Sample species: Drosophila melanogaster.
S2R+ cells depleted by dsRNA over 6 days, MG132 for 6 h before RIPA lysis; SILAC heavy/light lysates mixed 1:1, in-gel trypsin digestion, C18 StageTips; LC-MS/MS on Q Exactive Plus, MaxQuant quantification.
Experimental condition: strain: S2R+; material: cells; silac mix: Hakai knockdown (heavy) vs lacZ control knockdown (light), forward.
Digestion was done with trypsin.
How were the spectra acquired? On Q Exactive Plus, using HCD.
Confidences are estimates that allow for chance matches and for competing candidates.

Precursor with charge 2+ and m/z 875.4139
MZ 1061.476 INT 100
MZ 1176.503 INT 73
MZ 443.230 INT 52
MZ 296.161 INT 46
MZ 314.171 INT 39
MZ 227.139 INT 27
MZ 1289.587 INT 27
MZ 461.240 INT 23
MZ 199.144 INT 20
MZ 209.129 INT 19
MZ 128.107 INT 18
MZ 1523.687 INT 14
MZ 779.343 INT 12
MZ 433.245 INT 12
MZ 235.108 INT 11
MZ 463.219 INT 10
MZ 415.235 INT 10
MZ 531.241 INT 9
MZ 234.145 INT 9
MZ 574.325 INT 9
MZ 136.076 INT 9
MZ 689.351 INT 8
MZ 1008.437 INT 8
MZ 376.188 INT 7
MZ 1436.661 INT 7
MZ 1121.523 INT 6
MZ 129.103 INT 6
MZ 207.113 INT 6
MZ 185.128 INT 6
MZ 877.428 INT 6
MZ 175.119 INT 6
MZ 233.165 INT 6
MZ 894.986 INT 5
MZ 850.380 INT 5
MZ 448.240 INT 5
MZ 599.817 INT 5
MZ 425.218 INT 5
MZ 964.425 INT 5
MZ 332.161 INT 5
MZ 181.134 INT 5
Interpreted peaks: a1 at 128.107, y1-18 at 129.103, a2 at 199.144, internal SF-28 at 207.113, b2-18 at 209.129, b2 at 227.139, y2 at 234.145, internal SF at 235.108, b3-18 at 296.161, b3 at 314.171, internal FID at 376.188, a4 at 433.245, b4-18 at 443.230, y4 at 448.240, b4 at 461.240, internal SFID at 463.219, y10^2 at 531.241, b5 at 574.325, b6 at 689.351, y7 at 779.343, y8 at 850.380, y9 at 964.425, y10 at 1061.476, y11 at 1176.503, y12 at 1289.587, y13 at 1436.661, y14 at 1523.687
Peptide: [Acetyl]-LASFIDPNASEDDVSK
Probability: 90%
Elemental formula: C75H116N18O30
Calculated monoisotopic mass: 1748.8105 Da
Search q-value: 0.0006